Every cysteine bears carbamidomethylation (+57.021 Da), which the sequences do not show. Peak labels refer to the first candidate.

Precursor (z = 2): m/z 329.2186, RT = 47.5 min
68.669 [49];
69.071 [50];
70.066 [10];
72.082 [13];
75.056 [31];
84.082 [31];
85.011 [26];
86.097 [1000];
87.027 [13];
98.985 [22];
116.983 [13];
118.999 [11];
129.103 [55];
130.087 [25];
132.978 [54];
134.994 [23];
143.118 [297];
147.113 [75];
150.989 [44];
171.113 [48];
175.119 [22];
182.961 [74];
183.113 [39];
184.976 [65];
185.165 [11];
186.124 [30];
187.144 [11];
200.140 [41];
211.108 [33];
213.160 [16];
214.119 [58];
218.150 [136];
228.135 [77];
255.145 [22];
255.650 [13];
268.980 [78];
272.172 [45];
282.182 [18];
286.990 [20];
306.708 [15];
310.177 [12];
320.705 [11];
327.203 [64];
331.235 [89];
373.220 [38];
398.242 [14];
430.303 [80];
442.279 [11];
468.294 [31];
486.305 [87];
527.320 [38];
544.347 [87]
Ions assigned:
* 72.082 = imm. V
* 84.082 = imm. K-NH3
* 86.097 = imm. L/I
* 129.103 = y1-H2O
* 130.087 = y1-NH3
* 143.118 = a2
* 147.113 = y1
* 171.113 = b2
* 185.165 = int. VL-CO
* 200.140 = a3
* 213.160 = int. VL
* 218.150 = y2
* 228.135 = b3
* 320.705 = prec-NH3++
* 327.203 = b4
* 331.235 = y3
* 430.303 = y4
Proposed peptides:
* VAGVLAK, medium
* GVAVALK, very low

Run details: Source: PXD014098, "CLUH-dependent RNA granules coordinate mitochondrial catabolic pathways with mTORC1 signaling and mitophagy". This one is from Mus musculus. The sample: material: primary hepatocytes; genotype: liver-specific Cluh knockout. The proteins had been digested by trypsin. How were the spectra acquired? On Q Exactive, using HCD.